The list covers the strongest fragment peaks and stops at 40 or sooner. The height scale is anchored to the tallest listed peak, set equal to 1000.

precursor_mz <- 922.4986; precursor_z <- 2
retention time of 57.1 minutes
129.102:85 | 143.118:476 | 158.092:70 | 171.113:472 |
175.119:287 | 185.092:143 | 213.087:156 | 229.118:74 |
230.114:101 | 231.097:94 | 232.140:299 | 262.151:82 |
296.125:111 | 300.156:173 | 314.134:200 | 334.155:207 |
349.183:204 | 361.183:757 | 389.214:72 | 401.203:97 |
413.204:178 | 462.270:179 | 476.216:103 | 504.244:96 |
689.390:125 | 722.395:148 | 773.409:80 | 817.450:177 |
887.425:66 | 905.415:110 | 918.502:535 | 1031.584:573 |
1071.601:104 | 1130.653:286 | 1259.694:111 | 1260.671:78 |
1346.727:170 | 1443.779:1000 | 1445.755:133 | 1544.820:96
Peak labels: 175.119: y1 +R; 262.151: y2 +S; 349.183: y3 +S; 462.270: y4 +L; 689.390: y6 +NI; 817.450: y7 +Q; 918.502: y8 +T; 1031.584: y9 +L; 1130.653: y10 +V; 1259.694: y11 +E; 1346.727: y12 +S; 1443.779: y13 +P; 722.395: y13^2; 1544.820: y14 +T; 171.113: b2 +AV; 300.156: b3 +E; 401.203: b4 +T; 158.092: y1-NH3; 143.118: a2; 185.092: internal PS; 213.087: internal ET-H2O; 229.118: internal VE; 230.114: internal TQ; 231.097: internal ET; 296.125: internal PSE-H2O; 314.134: internal PSE; 413.204: internal PSEV
Ranked matches:
* AVETPSEVLTQNILSSR | 0.99
Modifications: none; Molecular formula: C78H134N22O29; Monoisotopic mass: 1842.9687 Da; Backbone bonds with an ion: 14 of 16; Measured neutral mass: 1842.983 Da; Residues the ladder does not order: A1-V2, N12-I13

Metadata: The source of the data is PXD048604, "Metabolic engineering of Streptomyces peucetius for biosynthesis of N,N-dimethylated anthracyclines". In terms of species, the sample is from Streptomyces peucetius subsp. caesius. Proteolysis: trypsin. Instrument: Q Exactive HF, HCD.